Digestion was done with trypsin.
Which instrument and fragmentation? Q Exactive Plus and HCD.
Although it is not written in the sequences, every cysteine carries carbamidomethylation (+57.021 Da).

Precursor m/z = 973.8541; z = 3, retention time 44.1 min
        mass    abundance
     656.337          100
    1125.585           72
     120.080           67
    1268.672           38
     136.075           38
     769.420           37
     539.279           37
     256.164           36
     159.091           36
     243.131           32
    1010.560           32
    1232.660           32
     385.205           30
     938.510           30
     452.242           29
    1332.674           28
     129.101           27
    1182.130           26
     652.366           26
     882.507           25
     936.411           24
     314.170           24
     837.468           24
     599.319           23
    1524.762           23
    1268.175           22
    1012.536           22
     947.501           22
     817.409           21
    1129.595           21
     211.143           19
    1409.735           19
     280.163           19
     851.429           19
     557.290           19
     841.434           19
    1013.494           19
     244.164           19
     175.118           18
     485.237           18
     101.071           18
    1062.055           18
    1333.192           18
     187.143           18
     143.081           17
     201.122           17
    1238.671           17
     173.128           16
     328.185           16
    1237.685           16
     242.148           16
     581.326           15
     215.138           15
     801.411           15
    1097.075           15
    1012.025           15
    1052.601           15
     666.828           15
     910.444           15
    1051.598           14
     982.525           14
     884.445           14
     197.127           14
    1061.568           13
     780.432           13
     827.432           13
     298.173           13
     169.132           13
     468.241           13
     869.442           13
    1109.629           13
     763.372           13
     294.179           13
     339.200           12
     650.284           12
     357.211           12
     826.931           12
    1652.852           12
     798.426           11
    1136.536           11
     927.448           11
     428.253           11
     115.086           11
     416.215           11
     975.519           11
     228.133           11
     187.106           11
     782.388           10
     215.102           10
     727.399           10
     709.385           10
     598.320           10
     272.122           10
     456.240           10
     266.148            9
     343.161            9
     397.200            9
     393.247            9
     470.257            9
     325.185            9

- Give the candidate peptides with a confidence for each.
  AALEATLGAVEGALKDGDQVQLIGFGTFK
Confidence in the match: almost certain, 99%

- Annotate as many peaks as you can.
  101.071 Q immonium; 115.086 a2; 120.080 F immonium; 129.101 y1-H2O; 143.081 b2; 187.143 int(TL-CO); 197.127 int(TL-H2O); 215.138 int(TL); 228.133 int(QV); 242.148 int(QL); 243.131 int(LE); 256.164 b3; 294.179 y2; 314.170 int(ALE); 343.161 int(DQV); 357.211 a4; 385.205 b4; 452.242 y4; 456.240 b5; 539.279 b6-H2O; 557.290 b6; 599.319 y5; 652.366 b7-H2O; 656.337 y6; 709.385 b8-H2O; 727.399 b8; 769.420 y7; 798.426 b9; 826.931 y15^2; 827.432 y15^2 13C; 882.507 y8; 947.501 y18^2; 1010.560 y9; 1012.025 y19^2; 1097.075 y21^2; 1109.629 y10; 1125.585 y22^2; 1182.130 y23^2; 1232.660 y24^2; 1237.685 y11; 1268.175 y25^2; 1268.672 y25^2 13C; 1409.735 y13; 1524.762 y14; 1652.852 y15

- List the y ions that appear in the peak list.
  y2, y4, y5, y6, y7, y8, y9, y10, y11, y13, y14, y15, y18, y19, y21, y22, y23, y24 and y25.

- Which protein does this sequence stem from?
  DNA-binding protein HU-alpha (hupA, Q9KV83), residues 23 to 51.

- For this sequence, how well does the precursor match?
  Calc. m/z 973.8536, error +0.5 ppm.

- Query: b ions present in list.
  b2, b3, b4, b5, b6, b8 and b9.